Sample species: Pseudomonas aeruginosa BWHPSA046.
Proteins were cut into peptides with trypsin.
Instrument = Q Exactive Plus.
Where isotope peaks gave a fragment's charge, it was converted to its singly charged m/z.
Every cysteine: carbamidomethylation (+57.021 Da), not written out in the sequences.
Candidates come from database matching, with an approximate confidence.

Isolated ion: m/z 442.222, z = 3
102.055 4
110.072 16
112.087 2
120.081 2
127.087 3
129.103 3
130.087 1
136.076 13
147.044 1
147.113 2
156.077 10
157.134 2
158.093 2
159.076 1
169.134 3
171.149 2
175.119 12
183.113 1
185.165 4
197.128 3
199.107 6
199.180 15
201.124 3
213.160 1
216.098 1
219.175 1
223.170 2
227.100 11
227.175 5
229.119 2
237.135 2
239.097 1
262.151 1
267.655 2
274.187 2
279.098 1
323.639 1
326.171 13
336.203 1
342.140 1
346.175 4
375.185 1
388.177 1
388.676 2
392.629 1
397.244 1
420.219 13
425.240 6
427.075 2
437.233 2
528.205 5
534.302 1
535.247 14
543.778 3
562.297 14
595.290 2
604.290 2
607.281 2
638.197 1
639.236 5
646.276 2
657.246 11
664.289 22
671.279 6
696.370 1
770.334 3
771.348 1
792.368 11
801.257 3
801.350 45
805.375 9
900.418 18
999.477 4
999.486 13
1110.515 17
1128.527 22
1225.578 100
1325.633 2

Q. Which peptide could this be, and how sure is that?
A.
1. VPEVVHEDGTSR 99%

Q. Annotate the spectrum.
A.
102.055  imm E
110.072  imm H
112.087  imm R-NH3
158.093  y1-NH3
159.076  GT internal
169.134  a2
175.119  y1
197.128  b2
199.107  PE-CO internal
201.124  EV-CO internal
227.100  PE internal
229.119  EV internal
237.135  VH internal
262.151  y2
326.171  b3
336.203  VVH internal
346.175  y3-NH3
397.244  a4
420.219  y4
425.240  b4
535.247  y5
562.297  PEVVH internal
604.290  y11-H2O++
646.276  y6-H2O
664.289  y6
801.350  y7
900.418  y8
999.486  y9
1110.515  y10-H2O
1128.527  y10
1225.578  y11

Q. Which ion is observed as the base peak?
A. m/z 1225.578 is labelled y11, which refers to the last 11 residues (PEVVHEDGTSR), charge 1+.

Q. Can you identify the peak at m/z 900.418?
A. m/z 900.418 = y8; the last 8 residues (VHEDGTSR), charge 1+.

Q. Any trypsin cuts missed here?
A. None were missed.

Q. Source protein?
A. Carbamoyltransferase (novN_1, A0A069QA99), residues 496 to 507; the same sequence is also encoded elsewhere (other genes: 5).